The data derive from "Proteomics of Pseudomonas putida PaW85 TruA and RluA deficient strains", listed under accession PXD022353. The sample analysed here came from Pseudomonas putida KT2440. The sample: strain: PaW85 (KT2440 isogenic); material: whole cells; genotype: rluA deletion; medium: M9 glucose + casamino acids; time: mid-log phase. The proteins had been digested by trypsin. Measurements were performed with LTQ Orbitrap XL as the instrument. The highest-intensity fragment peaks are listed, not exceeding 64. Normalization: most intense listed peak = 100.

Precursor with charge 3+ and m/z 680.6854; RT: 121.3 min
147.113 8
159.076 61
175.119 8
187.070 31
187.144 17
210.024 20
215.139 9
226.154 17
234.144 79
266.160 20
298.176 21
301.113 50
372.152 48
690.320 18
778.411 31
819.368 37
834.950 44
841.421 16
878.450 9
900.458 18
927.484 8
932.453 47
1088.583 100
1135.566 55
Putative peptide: DANALMAHKPLSIETVDSK - probable
Formula: C87H146N24O30S
Monoisotopic mass: 2039.0357 Da
Error: -0.7 ppm
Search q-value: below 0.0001
Observed mass: 2039.034 Da
Order not shown by the fragments: D1-A2, M6-K9, P10-L11, S12-D17
Annotated peaks: 147.113: y1, 159.076: a2, 187.070: b2, 226.154: internal-KP, 234.144: y2, 266.160: internal-HK, 298.176: internal-PLS, 301.113: b3, 372.152: b4, 778.411: y14++, 834.950: y15++, 878.450: y8, 927.484: y17++, 1088.583: y10